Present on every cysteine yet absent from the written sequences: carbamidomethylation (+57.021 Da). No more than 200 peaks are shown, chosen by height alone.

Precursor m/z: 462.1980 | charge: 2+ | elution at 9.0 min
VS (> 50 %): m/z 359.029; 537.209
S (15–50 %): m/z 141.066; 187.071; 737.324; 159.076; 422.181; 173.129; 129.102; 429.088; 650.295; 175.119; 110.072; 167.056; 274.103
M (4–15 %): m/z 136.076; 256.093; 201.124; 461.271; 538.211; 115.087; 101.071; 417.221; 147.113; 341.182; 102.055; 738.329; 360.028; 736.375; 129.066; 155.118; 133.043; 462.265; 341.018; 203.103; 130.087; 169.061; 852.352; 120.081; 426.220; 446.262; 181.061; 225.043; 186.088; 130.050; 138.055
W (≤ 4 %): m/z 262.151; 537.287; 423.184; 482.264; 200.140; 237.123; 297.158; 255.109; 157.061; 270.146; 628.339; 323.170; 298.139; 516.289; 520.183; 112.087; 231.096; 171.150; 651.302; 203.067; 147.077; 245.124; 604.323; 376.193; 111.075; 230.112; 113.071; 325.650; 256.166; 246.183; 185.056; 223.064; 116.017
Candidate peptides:
- ADSLDCSR	0.99
PTMs: only the fixed ones; Elemental formula: C34H58N12O16S; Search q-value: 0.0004; From protein: Ribosome biogenesis protein BMS1 homolog (BMS1, Q14692); Observed mass: 922.381 Da; Residues whose order the peaks leave open: none
Fragment matches: 112.087 immonium R-NH3, 133.043 immonium C(cam), 159.076 a2, 169.061 b2-H2O, 175.119 y1, 187.071 b2, 245.124 y2-NH3, 256.093 b3-H2O, 262.151 y2, 274.103 b3, 325.650 y5++, 422.181 y3, 423.184 y3 iso1, 520.183 y4-NH3, 537.209 y4, 538.211 y4 iso1, 650.295 y5, 651.302 y5 iso1, 737.324 y6, 738.329 y6 iso1, 852.352 y7

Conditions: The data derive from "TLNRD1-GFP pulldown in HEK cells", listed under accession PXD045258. The sample material stems from Homo sapiens. Recorded for this sample: strain: HEK293T; material: cell lysate; genotype: transient expression of GFP-TLNRD1; treatment: GFP-TLNRD1 bait; medium: DMEM with 10% fetal bovine serum; extract: GFP-Trap pulldown. Digestion protease: trypsin. Acquisition details: instrument Orbitrap Fusion Lumos, fragmentation HCD.